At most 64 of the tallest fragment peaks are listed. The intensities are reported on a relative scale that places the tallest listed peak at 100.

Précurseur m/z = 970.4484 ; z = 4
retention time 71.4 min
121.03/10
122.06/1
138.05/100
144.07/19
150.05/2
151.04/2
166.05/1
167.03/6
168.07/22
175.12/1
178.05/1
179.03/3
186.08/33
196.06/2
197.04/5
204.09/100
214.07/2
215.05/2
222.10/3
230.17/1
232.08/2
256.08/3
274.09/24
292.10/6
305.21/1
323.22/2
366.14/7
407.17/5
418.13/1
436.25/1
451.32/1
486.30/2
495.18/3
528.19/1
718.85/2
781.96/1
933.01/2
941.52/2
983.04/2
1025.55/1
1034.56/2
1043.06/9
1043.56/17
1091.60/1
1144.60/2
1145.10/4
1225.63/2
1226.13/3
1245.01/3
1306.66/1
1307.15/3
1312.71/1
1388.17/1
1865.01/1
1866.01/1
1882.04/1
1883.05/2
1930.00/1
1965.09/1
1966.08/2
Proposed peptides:
#1 [+304.2071]-MIEN[+1995.7301]GSLSFLPTLR as its M+1 isotope, 0.90
Modifications: a TMTpro tag on the N-terminus and an N-glycan of composition HexNAc6Hex3NeuAc1 on N4
Formula: C155[13C]7H266N26[15N]2O77S
Monoisotopic mass: 3876.7656 Da
Matched intensity: 82%
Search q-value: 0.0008
Protein match: Biglycan (BGN, P21810)
Organism: Homo sapiens
Order taken from the database: I2-L10, P11-L13
Assigned peaks: 138.05 oxonium HexNAc fragment, 204.09 oxonium HexNAc, 186.08 oxonium HexNAc-H2O, 274.09 oxonium NeuAc-H2O, 168.07 oxonium HexNAc-2H2O, 144.07 oxonium HexNAc fragment, 1043.56 Y1^2+i, 1043.06 Y1^2, 366.14 oxonium HexHexNAc, 292.10 oxonium NeuAc, 1145.10 Y2^2+i, 1226.13 Y3^2+i, 1307.15 Y4^2+i, 1144.60 Y2^2, 941.52 Y0^2, 486.30 y4, 1883.05 Y0+i, 1225.63 Y3^2, 305.21 intact tag, 436.25 b1, 1882.04 Y0, 175.12 y1, 1306.66 Y4^2, 528.19 oxonium Hex2HexNAc

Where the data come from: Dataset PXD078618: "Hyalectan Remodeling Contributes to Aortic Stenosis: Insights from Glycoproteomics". The biological source of the sample is Homo sapiens. Recorded for this sample: material: aortic valve leaflet; extract: guanidine HCl extract, glycopeptide enriched (HILIC-Z); multiplexed groups: control valve, noncalcified and calcified regions of diseased valve, pooled reference. The proteins were cleaved with trypsin. Measured on Orbitrap Ascend (HCD).